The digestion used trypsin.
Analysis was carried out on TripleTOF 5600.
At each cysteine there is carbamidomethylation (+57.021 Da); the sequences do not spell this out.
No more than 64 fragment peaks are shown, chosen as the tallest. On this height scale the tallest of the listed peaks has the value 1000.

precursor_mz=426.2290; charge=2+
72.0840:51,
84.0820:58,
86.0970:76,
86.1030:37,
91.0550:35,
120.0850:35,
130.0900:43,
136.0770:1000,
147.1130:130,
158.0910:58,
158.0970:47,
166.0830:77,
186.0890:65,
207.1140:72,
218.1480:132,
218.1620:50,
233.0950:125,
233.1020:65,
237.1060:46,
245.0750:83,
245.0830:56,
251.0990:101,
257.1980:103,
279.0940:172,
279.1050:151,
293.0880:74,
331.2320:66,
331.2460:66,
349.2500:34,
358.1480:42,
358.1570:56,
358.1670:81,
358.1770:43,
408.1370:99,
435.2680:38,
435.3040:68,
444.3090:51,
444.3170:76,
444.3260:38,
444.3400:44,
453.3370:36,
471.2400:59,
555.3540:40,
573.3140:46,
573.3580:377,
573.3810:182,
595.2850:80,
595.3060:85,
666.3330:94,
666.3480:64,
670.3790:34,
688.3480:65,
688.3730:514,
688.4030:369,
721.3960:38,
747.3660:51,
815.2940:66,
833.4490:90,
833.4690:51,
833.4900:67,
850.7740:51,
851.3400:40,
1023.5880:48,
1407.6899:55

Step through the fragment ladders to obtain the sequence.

The precursor, m/z 426.2290 with charge state 2+, has neutral mass 850.443 Da.

y series, read from the C-terminus, starting from water plus a proton (19.018):
y1 147.1130: +128.0952 = K
y2 218.1480: +71.0350 = A
y3 331.2320: +113.0840 = L/I
y4 444.3170: +113.0850 = L/I
y5 573.3580: +129.0410 = E
y6 688.3730: +115.0150 = D
The last y ion falls 163.08 short of MH+, which corresponds to Y

b ladder from the N-terminus, baseline proton = 1.007:
b2 279.0940: +278.0867 = a mass that would fit D + Y, or M + M(+15.99)
b3 408.1370: +129.0430 = E

Record: peptide YDELLAK, matched; mass 850.444 Da, calculated. The mass differences alone cannot distinguish L from I.

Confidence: 99%
Annotated peaks:
y1 147.1130
y2 218.1480
y3 331.2320
y4 444.3170
y5 573.3580
y6 688.3730
b2 279.0940
b3 408.1370
y5-H2O 555.3540
y6-H2O 670.3790
a2 251.0990
int DEL 358.1570
int DELL 471.2400
immonium L/I 86.0970
immonium Y 136.0770